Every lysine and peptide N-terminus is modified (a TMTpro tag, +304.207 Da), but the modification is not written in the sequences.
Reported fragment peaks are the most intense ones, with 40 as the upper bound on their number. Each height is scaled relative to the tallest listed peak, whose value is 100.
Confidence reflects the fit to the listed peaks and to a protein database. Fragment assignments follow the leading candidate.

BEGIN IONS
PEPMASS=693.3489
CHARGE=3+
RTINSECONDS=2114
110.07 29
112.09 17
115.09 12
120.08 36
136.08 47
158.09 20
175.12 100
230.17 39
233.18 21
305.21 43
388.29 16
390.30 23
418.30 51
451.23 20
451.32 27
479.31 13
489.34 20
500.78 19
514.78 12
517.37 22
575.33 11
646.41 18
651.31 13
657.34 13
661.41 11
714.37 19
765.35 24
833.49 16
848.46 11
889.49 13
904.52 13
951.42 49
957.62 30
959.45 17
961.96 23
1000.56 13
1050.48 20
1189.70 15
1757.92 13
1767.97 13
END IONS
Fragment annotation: y1 +R (175.12), y3 +FE (451.23), y5 +AE (651.31), y6 +N (765.35), y8 +GE (951.42), y9 +V (1050.48), b6++ (514.78), b9++ +VGE (657.34), b10++ +N (714.37), y1-NH3 (158.09), b2-NH3 (575.33), b5-NH3 (848.46), imm R-NH3 (112.09), imm F (120.08), imm Y (136.08), intact tag (305.21)
Assignment: RMVSSYVGENAEFER - strong, 90%
Molecular formula: C83[13C]7H141N23[15N]2O29S | Monoisotopic mass: 2077.0223 Da | Explained intensity: 48% | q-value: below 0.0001 | Protein match: Succinyl-CoA:3-ketoacid coenzyme A transferase 1, mitochondrial (OXCT1, P55809) | Species: Homo sapiens | Observed mass: 2077.025 Da

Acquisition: Species of origin: Homo sapiens. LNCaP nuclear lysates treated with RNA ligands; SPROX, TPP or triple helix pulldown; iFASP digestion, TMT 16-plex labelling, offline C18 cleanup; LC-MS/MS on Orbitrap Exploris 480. Experimental condition: strain: LNCaP; material: nuclear lysate. Enzyme: trypsin. Instrument and fragmentation method: Orbitrap Exploris 480, HCD.